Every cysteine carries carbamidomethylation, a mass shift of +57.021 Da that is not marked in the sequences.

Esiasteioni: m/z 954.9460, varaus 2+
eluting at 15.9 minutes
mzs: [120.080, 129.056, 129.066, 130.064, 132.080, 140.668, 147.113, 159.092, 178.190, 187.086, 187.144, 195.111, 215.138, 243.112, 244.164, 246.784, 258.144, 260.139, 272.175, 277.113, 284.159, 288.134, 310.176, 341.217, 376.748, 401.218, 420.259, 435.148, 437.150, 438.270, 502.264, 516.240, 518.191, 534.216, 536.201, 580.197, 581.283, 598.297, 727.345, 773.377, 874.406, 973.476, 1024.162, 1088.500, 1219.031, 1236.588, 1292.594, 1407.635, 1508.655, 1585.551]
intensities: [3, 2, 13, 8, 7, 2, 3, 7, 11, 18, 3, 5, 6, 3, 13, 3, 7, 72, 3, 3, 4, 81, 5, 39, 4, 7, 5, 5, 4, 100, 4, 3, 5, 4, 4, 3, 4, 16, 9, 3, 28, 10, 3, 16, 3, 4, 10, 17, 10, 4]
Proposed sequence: TWLTNGFDVFECPPPK with an M+1 precursor
Estimated confidence: 0.80
Also possible: TWLSDGFDIFECPPPK (0.05)
Precursor neutral mass: 1907.877 Da (M+1 peak)
Annotated peaks (first sequence): 120.080 immonium F; 147.113 y1; 159.092 immonium W; 187.144 LT-CO internal; 195.111 PP internal; 215.138 LT internal; 244.164 y2; 260.139 a2; 288.134 b2; 341.217 y3; 401.218 b3; 420.259 y4-H2O; 437.150 FEC internal; 438.270 y4; 502.264 b4; 598.297 y5; 727.345 y6; 874.406 y7; 973.476 y8; 1088.500 y9; 1292.594 y11

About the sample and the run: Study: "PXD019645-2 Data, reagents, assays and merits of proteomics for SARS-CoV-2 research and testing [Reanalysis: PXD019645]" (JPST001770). Enzyme: trypsin. The instrument in this experiment was Orbitrap Fusion Lumos.